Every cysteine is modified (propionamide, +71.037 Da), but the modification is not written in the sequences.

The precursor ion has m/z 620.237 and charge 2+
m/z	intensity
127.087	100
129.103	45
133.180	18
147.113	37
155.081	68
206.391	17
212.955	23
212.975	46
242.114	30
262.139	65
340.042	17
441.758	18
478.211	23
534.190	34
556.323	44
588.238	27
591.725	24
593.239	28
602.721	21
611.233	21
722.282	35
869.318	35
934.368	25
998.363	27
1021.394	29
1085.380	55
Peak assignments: 147.11 = y1; 262.14 = y2; 478.21 = y4; 593.24 = y5; 722.28 = y6; 869.32 = y7; 998.36 = y8; 1085.38 = y9; 591.73 = y10^2; 155.08 = b2; 242.11 = b3; 129.10 = y1-H2O; 934.37 = y8-CH4SO; 1021.39 = y9-CH4SO; 534.19 = y9-H2O^2; 127.09 = a2; 588.24 = precursor-CH4SO^2; 611.23 = precursor-H2O^2
Call: GPSEM[+15.9949]EDSEDK (99%)
Mods: oxidation on M5
Monoisotopic mass: 1238.4609 Da
Share of listed intensity explained: 78%
Backbone bonds with an ion: 9 of 10
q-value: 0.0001
Organism: Bos taurus
Observed mass: 1238.459 Da
Order taken from the database: S8-E9

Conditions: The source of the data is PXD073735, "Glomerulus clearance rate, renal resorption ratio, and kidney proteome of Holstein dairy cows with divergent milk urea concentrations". Sample species: Bos taurus. Experimental condition: strain: German Holstein; material: kidney cortex and medulla; medium: total mixed ration, 15% crude protein. enzyme=trypsin. Analysis was carried out on Q Exactive HF.